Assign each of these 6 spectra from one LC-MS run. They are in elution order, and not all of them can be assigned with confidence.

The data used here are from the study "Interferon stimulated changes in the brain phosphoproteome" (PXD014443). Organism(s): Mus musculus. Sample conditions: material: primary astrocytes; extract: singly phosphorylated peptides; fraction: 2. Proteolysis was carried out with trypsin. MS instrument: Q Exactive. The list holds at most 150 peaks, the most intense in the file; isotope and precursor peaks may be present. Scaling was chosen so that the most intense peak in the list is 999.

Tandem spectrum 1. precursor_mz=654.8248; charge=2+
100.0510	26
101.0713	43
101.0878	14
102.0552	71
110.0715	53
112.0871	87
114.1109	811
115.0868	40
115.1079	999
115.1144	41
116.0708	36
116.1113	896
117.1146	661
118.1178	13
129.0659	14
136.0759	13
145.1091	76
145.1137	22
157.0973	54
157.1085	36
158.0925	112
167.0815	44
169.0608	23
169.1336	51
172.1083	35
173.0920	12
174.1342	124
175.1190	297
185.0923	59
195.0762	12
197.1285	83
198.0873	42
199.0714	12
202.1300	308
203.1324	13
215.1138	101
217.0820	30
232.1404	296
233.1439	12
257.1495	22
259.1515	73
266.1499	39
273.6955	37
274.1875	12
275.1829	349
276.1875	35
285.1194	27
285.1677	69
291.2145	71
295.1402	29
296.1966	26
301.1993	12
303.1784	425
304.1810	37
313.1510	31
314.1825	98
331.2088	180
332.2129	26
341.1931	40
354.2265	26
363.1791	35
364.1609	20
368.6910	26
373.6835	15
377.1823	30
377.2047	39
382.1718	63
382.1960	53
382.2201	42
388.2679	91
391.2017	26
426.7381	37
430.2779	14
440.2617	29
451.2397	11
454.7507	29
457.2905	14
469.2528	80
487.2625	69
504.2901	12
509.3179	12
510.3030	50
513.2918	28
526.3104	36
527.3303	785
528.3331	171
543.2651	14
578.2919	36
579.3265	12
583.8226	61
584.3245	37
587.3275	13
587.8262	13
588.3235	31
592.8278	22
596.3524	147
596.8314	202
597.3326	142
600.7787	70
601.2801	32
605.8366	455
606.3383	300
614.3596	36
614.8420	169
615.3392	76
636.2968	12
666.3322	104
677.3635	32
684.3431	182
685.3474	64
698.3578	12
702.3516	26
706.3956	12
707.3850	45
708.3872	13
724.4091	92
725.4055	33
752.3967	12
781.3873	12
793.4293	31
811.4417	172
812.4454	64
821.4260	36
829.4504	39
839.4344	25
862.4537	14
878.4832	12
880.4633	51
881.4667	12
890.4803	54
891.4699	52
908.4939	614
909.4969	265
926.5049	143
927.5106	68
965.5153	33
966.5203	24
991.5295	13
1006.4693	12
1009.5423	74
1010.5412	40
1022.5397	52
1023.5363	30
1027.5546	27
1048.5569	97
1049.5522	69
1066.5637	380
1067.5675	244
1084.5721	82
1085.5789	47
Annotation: 175.1190 (y_1 +R), 232.1404 (y_2 +G), 331.2088 (y_3 +V), 430.2779 (y_4 +V), 527.3303 (y_5 +P), 1006.4693 (y_9), 202.1300 (b_1 +(+144.10)-G), 303.1784 (b_2 +T), 487.2625 (b_4 +PS), 157.1085 (y_1-H2O), 158.0925 (y_1-NH3), 215.1138 (y_2-NH3), 314.1825 (y_3-NH3), 510.3030 (y_5-NH3), 596.3524 (y_6-H3PO4), 724.4091 (y_7-H3PO4), 811.4417 (y_8-H3PO4), 908.4939 (y_9-H3PO4), 454.7507 (y_9-H3PO4++), 1009.5423 (y_10-H3PO4), 285.1677 (b_2-H2O), 382.2201 (b_3-H2O), 469.2528 (b_4-H2O), 684.3431 (b_6-H3PO4), 880.4633 (b_8-H3PO4), 174.1342 (a_1), 275.1829 (a_2), 605.8366 (prec-H3PO4++), 157.0973 (internal VG), 167.0815 (internal PS-H2O), 169.1336 (internal PV-CO), 185.0923 (internal PS), 197.1285 (internal PV), 295.1402 (internal PSQ-H2O), 296.1966 (internal PVV), 313.1510 (internal PSQ), 101.0713 (imm(Q)), 112.0871 (imm(R-NH3)), 145.1091 (cleaved tag), 114.1109 (tag reporter), 115.1079 (tag reporter), 115.1144 (tag reporter), 116.1113 (tag reporter), 117.1146 (tag reporter), 118.1178 (tag reporter isotope), 203.1324 (b_1 isotope), 233.1439 (y_2 isotope), 276.1875 (a_2 isotope), 304.1810 (b_2 isotope), 332.2129 (y_3 isotope), 528.3331 (y_5 isotope), 606.3383 (prec-H3PO4++ isotope), 685.3474 (b_6-H3PO4 isotope), 812.4454 (y_8-H3PO4 isotope), 881.4667 (b_8-H3PO4 isotope), 909.4969 (y_9-H3PO4 isotope), 1010.5412 (y_10-H3PO4 isotope)
Sequence: (+144.10)-GTPSQS(+79.97)PVVGR
Probability correct: 99%
Theoretical neutral mass: 1307.6357 Da
Precursor error: -0.5 ppm
Organism: Mus musculus
Measured neutral mass: 1307.635 Da

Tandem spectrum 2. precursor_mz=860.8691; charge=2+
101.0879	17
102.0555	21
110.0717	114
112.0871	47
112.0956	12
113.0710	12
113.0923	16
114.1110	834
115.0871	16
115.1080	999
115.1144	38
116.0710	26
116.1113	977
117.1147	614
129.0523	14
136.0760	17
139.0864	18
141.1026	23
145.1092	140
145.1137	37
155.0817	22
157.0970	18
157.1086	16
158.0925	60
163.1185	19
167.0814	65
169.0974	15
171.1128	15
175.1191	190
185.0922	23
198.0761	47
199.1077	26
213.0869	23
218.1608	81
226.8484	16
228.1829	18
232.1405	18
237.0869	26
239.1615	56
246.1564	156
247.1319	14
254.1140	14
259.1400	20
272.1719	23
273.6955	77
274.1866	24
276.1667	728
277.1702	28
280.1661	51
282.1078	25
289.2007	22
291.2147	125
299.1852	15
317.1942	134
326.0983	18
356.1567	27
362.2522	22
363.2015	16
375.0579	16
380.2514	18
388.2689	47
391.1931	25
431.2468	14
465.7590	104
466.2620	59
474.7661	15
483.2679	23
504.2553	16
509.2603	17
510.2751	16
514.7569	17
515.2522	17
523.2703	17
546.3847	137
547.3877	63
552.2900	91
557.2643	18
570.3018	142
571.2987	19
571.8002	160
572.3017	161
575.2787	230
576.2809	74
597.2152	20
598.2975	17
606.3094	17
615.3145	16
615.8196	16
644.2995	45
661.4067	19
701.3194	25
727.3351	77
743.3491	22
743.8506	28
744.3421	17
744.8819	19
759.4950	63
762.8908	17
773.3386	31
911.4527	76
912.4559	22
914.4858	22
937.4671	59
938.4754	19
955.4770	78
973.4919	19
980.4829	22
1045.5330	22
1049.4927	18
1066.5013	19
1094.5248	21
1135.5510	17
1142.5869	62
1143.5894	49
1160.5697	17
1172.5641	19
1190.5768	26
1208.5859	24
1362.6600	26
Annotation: 175.1191 (y_1 +R), 276.1667 (y_2 +T), 391.1931 (y_3 +D), 575.2787 (y_5 +PS), 246.1564 (b_1 +(+144.10)-T), 317.1942 (b_2 +A), 157.1086 (y_1-H2O), 158.0925 (y_1-NH3), 259.1400 (y_2-NH3), 557.2643 (y_5-H2O), 644.2995 (y_6-H3PO4), 955.4770 (y_9-H3PO4), 299.1852 (b_2-H2O), 483.2679 (b_4-H2O), 570.3018 (b_5-H3PO4), 218.1608 (a_1), 289.2007 (a_2), 112.0871 (imm(R-NH3)), 145.1092 (cleaved tag), 114.1110 (tag reporter), 115.1080 (tag reporter), 115.1144 (tag reporter), 116.1113 (tag reporter), 117.1147 (tag reporter), 277.1702 (y_2 isotope), 576.2809 (y_5 isotope)
Sequence: (+144.10)-TAPSS(+79.97)PLTS(+79.97)PSDTR
Probability correct: 70%
Competing matches: (+144.10)-TAPS(+79.97)SPLTS(+79.97)PSDTR [25%]
Organism: Mus musculus
Measured neutral mass: 1719.724 Da

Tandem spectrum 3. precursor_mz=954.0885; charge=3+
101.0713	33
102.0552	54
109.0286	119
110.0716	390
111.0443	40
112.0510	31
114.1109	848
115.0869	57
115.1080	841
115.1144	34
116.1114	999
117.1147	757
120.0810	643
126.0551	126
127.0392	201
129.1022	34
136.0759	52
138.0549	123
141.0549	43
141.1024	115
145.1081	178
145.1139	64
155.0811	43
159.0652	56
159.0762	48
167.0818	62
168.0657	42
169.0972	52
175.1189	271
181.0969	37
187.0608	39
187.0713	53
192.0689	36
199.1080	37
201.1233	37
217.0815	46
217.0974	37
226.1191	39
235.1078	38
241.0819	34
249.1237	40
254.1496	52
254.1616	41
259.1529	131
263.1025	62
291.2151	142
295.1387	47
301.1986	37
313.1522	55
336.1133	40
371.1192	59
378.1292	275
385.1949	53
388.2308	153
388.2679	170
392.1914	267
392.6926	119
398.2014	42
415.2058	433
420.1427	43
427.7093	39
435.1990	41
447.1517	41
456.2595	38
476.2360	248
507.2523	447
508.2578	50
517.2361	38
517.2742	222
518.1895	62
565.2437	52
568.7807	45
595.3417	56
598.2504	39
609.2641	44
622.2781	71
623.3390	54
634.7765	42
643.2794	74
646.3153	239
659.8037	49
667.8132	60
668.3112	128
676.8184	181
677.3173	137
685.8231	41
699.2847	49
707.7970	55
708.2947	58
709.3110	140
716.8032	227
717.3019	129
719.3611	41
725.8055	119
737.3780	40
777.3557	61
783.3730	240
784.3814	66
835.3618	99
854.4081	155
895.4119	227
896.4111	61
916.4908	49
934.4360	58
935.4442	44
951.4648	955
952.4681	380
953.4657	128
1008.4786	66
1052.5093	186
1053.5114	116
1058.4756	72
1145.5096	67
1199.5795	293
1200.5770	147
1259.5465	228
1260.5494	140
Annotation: 175.1189 (y_1 +R), 388.2308 (y_3 +NV), 517.2742 (y_4 +E), 646.3153 (y_5 +E), 783.3730 (y_6 +H), 392.1914 (y_6++), 854.4081 (y_7 +A), 427.7093 (y_7++), 951.4648 (y_8 +P), 476.2360 (y_8++), 1052.5093 (y_9 +T), 1199.5795 (y_10 +F), 259.1529 (b_1 +(+144.10)-N), 934.4360 (y_8-NH3), 415.2058 (b_3-H3PO4), 835.3618 (b_6-H3PO4), 517.2361 (b_8-H3PO4++), 725.8055 (b_12-H3PO4++), 141.1024 (internal PA-CO), 169.0972 (internal PA), 181.0969 (internal PT-H2O), 199.1080 (internal PT), 217.0815 (internal SE), 249.1237 (internal FT), 254.1616 (internal PR), 295.1387 (internal PTN-H2O), 313.1522 (internal PTN), 435.1990 (internal PAHE), 102.0552 (imm(E)), 110.0716 (imm(H)), 120.0810 (imm(F)), 145.1081 (cleaved tag), 114.1109 (tag reporter), 115.1080 (tag reporter), 115.1144 (tag reporter), 116.1114 (tag reporter), 117.1147 (tag reporter), 392.6926 (y_6++ isotope), 784.3814 (y_6 isotope), 935.4442 (y_8-NH3 isotope), 952.4681 (y_8 isotope), 953.4657 (y_8 2nd isotope), 1053.5114 (y_9 isotope), 1200.5770 (y_10 isotope)
Sequence: (+144.10)-NSS(+79.97)PRS(+79.97)PTNSSEIFTPAHEENVR
Probability correct: 80%
Competing matches: (+144.10)-NSS(+79.97)PRSPT(+79.97)NSSEIFTPAHEENVR [5%]; (+144.10)-NS(+79.97)SPRS(+79.97)PTNSSEIFTPAHEENVR [5%]
Organism: Mus musculus
Measured neutral mass: 2859.244 Da

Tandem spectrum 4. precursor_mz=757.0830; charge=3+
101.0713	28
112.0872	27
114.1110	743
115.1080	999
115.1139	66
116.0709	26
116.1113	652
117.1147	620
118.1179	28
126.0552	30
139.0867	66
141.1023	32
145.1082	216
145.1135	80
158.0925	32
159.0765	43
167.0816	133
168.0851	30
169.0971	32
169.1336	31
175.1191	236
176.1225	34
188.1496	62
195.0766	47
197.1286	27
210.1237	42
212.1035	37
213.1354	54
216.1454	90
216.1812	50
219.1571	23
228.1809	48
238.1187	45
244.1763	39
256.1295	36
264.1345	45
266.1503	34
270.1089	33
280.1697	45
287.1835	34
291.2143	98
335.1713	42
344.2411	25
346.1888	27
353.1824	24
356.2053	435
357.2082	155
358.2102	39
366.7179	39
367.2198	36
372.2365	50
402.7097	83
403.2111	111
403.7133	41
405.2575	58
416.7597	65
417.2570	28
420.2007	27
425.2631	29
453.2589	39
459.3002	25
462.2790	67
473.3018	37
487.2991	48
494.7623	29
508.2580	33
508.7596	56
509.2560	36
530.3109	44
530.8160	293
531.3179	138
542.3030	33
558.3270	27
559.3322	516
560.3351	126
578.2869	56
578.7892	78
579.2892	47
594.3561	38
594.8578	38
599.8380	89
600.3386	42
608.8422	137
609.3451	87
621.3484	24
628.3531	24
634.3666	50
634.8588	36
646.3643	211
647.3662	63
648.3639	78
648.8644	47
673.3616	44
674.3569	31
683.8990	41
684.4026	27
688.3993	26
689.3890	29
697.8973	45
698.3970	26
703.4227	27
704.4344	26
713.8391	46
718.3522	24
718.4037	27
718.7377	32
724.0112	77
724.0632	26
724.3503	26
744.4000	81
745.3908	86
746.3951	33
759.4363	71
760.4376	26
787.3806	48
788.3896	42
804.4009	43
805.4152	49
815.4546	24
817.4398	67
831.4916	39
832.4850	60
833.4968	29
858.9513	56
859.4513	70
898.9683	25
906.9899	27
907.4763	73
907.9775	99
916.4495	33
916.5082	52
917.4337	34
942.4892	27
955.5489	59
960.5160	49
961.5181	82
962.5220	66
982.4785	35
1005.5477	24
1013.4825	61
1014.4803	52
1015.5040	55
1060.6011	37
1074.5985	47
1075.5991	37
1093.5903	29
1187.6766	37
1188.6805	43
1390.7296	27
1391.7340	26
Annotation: 291.2143 (y_1 +K(+144.10)), 405.2575 (y_2 +N), 462.2790 (y_3 +G), 559.3322 (y_4 +P), 280.1697 (y_4++), 646.3643 (y_5 +S), 244.1763 (b_1 +(+144.10)-V), 372.2365 (b_3 +GA), 416.7597 (b_6++ +STK(+144.10)), 473.3018 (b_7++ +L), 530.8160 (b_8++ +D), 628.3531 (y_5-H2O), 542.3030 (b_5-H2O), 608.8422 (b_10-H3PO4++), 216.1812 (a_1), 344.2411 (a_3), 145.1082 (cleaved tag), 114.1110 (tag reporter), 115.1080 (tag reporter), 115.1139 (tag reporter), 116.1113 (tag reporter), 117.1147 (tag reporter), 118.1179 (tag reporter isotope), 417.2570 (b_6++ isotope), 531.3179 (b_8++ isotope), 560.3351 (y_4 isotope), 609.3451 (b_10-H3PO4++ isotope), 647.3662 (y_5 isotope)
Sequence: (+144.10)-VGASTK(+144.10)LDSS(+79.97)PVLSPGNK(+144.10)
Probability correct: 70%
Competing matches: (+144.10)-VGASTK(+144.10)LDS(+79.97)SPVLSPGNK(+144.10) [15%]
Organism: Mus musculus
Measured neutral mass: 2268.227 Da

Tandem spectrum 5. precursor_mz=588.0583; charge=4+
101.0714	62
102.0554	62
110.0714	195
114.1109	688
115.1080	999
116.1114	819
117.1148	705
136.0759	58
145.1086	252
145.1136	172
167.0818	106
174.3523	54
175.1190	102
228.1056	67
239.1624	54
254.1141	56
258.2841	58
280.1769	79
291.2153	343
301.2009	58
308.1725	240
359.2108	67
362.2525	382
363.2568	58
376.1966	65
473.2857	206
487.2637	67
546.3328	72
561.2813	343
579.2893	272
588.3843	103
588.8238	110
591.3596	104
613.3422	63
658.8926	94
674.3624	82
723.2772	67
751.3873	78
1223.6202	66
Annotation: 291.2153 (y_1 +K(+144.10)), 362.2525 (y_2 +A), 591.3596 (y_4 +TQ), 546.3328 (y_7++ +K(+144.10)DL), 658.8926 (y_9++ +PQ), 308.1725 (b_1 +(+144.10)-Y), 579.2893 (b_4 +PSS), 473.2857 (y_3-NH3), 561.2813 (b_4-H2O), 674.3624 (b_5-H2O), 280.1769 (a_1), 613.3422 (internal PQK(+144.10)D), 101.0714 (imm(Q)), 136.0759 (imm(Y)), 145.1086 (cleaved tag), 114.1109 (tag reporter), 115.1080 (tag reporter), 116.1114 (tag reporter), 117.1148 (tag reporter), 363.2568 (y_2 isotope)
Sequence: (+144.10)-YPSSISSS(+79.97)PQK(+144.10)DLTQAK(+144.10)
Probability correct: 60%
Competing matches: (+144.10)-YPSSISS(+79.97)SPQK(+144.10)DLTQAK(+144.10) [15%]; (+144.10)-YPSSIS(+79.97)SSPQK(+144.10)DLTQAK(+144.10) [10%]
Measured neutral mass: 2348.204 Da

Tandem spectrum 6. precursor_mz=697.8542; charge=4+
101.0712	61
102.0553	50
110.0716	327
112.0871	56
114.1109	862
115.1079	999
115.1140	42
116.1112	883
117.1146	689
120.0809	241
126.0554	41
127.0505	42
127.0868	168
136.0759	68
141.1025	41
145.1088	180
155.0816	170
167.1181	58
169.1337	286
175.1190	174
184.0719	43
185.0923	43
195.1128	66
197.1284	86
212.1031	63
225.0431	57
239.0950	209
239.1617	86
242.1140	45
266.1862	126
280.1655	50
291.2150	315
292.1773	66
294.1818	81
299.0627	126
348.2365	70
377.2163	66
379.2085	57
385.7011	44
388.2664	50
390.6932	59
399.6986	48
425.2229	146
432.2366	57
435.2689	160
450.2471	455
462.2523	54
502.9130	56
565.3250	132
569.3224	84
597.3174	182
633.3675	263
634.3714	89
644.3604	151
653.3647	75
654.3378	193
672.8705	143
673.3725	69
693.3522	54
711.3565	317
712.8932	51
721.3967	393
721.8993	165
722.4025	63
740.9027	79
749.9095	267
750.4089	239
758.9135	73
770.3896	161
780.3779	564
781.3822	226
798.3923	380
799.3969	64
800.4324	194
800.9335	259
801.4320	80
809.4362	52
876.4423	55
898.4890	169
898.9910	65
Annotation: 291.2150 (y_1 +K(+144.10)), 348.2365 (y_2 +G), 435.2689 (y_3 +S), 633.3675 (y_5 +PT), 693.3522 (y_12++), 770.3896 (y_14++ +PG), 780.3779 (y_23+++), 292.1773 (b_1 +(+144.10)-F), 379.2085 (b_2 +S), 450.2471 (b_3 +A), 597.3174 (b_4 +F), 654.3378 (b_5 +G), 711.3565 (b_6 +G), 798.3923 (b_7 +S), 565.3250 (y_10-H3PO4++), 644.3604 (y_12-H3PO4++), 672.8705 (y_13-H3PO4++), 721.3967 (y_14-H3PO4++), 749.9095 (y_15-H3PO4++), 800.4324 (y_16-H3PO4++), 898.4890 (y_18-H3PO4++), 432.2366 (b_3-H2O), 569.3224 (a_4), 127.0868 (internal GP-CO), 155.0816 (internal GP), 167.1181 (internal PP-CO), 169.1337 (internal PV-CO), 185.0923 (internal SP), 195.1128 (internal PP), 197.1284 (internal PV), 212.1031 (internal GPG), 242.1140 (internal GSP), 294.1818 (internal PPV), 112.0871 (imm(R-NH3)), 120.0809 (imm(F)), 145.1088 (cleaved tag), 114.1109 (tag reporter), 115.1079 (tag reporter), 115.1140 (tag reporter), 116.1112 (tag reporter), 117.1146 (tag reporter), 634.3714 (y_5 isotope), 673.3725 (y_13-H3PO4++ isotope), 721.8993 (y_14-H3PO4++ isotope), 722.4025 (y_14-H3PO4++ 2nd isotope), 750.4089 (y_15-H3PO4++ isotope), 799.3969 (b_7 isotope), 800.9335 (y_16-H3PO4++ isotope), 801.4320 (y_16-H3PO4++ 2nd isotope), 898.9910 (y_18-H3PO4++ isotope)
Sequence: (+144.10)-FSAFGGSPPVTGPGSASALRS(+79.97)PTSGK(+144.10)
Probability correct: 80%
Competing matches: (+144.10)-FSAFGGSPPVTGPGSAS(+79.97)ALRSPTSGK(+144.10) [15%]
Organism: Mus musculus
Measured neutral mass: 2787.388 Da